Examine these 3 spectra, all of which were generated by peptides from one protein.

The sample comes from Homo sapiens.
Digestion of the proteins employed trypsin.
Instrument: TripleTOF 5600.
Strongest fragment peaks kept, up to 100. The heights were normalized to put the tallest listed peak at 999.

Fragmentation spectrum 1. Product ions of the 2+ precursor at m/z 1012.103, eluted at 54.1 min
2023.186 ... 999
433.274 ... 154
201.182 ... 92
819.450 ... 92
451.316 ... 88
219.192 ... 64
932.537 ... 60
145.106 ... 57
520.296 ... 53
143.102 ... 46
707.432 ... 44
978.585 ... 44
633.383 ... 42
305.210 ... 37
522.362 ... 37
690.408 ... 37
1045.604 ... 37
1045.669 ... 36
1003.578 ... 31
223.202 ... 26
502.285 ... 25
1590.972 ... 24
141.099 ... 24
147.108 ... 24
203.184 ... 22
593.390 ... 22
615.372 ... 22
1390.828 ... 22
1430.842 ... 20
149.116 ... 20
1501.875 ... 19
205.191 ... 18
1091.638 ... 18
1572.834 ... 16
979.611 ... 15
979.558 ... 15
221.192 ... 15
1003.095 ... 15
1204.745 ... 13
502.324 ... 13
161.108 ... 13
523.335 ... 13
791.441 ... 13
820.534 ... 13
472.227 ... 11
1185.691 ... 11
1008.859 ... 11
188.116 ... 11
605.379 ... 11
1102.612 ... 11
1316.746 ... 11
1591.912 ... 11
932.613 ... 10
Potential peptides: {"[iTRAQ8plex]-QSLGELIGTLNAAK[iTRAQ8plex]": "99%"}
Fragment annotation:
- 305.210: intact tag
- 433.274: b1
- 451.316: y1
- 502.285: b2-H2O
- 520.296: b2
- 522.362: y2
- 593.390: y3
- 615.372: b3-H2O
- 633.383: b3
- 690.408: b4
- 707.432: y4
- 819.450: b5
- 820.534: y5
- 932.537: b6
- 978.585: y7
- 1003.095: prec-H2O^2
- 1003.578: prec-NH3^2
- 1045.604: b7
- 1185.691: b9-H2O
- 1204.745: y9
- 1316.746: b10
- 1390.828: y11
- 1430.842: b11
- 1501.875: b12
- 2023.186: prec

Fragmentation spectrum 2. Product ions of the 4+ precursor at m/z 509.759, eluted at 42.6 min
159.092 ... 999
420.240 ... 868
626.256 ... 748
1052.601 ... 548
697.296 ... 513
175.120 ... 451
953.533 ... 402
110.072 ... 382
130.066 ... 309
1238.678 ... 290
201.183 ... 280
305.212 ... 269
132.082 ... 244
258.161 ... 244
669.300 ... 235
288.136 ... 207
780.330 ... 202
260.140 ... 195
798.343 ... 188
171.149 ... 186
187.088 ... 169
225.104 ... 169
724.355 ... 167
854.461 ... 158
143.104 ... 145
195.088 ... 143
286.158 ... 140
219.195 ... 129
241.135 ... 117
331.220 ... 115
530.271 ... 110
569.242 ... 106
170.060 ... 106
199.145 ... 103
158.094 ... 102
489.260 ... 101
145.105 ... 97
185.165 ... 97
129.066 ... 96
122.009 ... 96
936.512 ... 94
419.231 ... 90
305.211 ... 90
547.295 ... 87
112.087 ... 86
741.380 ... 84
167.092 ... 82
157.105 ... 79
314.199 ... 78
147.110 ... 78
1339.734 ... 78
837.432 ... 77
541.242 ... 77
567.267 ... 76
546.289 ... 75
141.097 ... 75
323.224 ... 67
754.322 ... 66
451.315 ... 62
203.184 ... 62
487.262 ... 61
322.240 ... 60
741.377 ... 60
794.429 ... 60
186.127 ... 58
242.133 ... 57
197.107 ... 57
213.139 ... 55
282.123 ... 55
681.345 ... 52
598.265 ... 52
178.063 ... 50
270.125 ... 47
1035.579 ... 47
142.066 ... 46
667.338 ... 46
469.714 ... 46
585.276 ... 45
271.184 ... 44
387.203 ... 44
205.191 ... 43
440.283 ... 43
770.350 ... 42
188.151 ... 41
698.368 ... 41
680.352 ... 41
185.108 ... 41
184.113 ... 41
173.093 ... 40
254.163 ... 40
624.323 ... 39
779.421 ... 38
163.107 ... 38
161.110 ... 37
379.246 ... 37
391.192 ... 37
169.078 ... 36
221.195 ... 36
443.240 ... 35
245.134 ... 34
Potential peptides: {"[iTRAQ8plex]-DC[Methylthio]GATWVVLGHSERR": "99%"}
Fragment annotation:
- 110.072: Imm-H
- 112.087: Imm-R-NH3
- 129.066: int. GA
- 158.094: y1-NH3
- 159.092: Imm-W
- 167.092: int. GH-CO
- 171.149: int. VV-CO
- 173.093: int. AT
- 175.120: y1
- 195.088: int. GH
- 199.145: int. VV
- 258.161: int. WV-CO
- 260.140: int. TW-CO
- 270.125: int. TW-H2O
- 282.123: int. GHS
- 286.158: int. WV
- 288.136: int. TW
- 305.212: intact tag
- 314.199: y2-NH3
- 331.220: y2
- 387.203: int. TWV
- 420.240: b1
- 443.240: y3-NH3
- 530.271: y4-NH3
- 541.242: a2
- 547.295: y4
- 569.242: b2
- 598.265: a3
- 626.256: b3
- 667.338: y5-NH3
- 669.300: a4
- 697.296: b4
- 724.355: y6-NH3
- 741.377: y6
- 770.350: a5
- 780.330: b5-H2O
- 798.343: b5
- 837.432: y7-NH3
- 854.461: y7
- 936.512: y8-NH3
- 953.533: y8
- 1035.579: y9-NH3
- 1052.601: y9
- 1238.678: y10
- 1339.734: y11

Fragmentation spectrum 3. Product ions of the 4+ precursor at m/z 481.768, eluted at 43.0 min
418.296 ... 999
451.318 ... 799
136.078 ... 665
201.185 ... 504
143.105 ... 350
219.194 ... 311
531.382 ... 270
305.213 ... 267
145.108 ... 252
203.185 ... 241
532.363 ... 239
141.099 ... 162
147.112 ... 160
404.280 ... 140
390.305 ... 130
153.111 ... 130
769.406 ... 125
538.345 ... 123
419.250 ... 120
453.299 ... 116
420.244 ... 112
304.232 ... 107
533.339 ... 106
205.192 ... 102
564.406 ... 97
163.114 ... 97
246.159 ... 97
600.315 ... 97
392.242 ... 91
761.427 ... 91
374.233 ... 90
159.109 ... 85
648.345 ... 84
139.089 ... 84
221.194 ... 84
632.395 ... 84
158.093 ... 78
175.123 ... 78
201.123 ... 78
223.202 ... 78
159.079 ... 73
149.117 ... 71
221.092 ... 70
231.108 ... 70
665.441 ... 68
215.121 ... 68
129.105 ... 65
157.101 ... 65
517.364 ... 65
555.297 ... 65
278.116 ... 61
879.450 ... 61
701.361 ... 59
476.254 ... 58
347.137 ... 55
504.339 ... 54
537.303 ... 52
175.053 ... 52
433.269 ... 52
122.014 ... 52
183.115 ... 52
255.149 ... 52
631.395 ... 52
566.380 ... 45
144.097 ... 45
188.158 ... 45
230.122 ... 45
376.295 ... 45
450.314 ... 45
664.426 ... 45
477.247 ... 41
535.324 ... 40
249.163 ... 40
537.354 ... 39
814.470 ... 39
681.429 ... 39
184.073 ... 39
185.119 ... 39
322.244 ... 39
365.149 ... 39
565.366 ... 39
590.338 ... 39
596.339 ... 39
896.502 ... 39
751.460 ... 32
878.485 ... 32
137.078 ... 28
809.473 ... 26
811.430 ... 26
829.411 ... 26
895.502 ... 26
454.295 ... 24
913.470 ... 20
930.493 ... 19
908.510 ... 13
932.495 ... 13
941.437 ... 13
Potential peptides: {"[iTRAQ8plex]-IIYGGSVTGATC[Methylthio]K[iTRAQ8plex]": "99%"}
Fragment annotation:
- 136.078: Imm-Y
- 305.213: intact tag
- 390.305: a1
- 418.296: b1
- 451.318: y1
- 531.382: b2
- 600.315: y2
- 701.361: y3
- 751.460: b4
- 829.411: y5
- 895.502: b6

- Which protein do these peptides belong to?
  Triosephosphate isomerase (TPI1, P60174).

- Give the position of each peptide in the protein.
  QSLGELIGTLNAAK (20-33), DCGATWVVLGHSERR (86-100), IIYGGSVTGATCK (207-219).

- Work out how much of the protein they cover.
  The coverage comes to 42 of 249 residues, or 17%.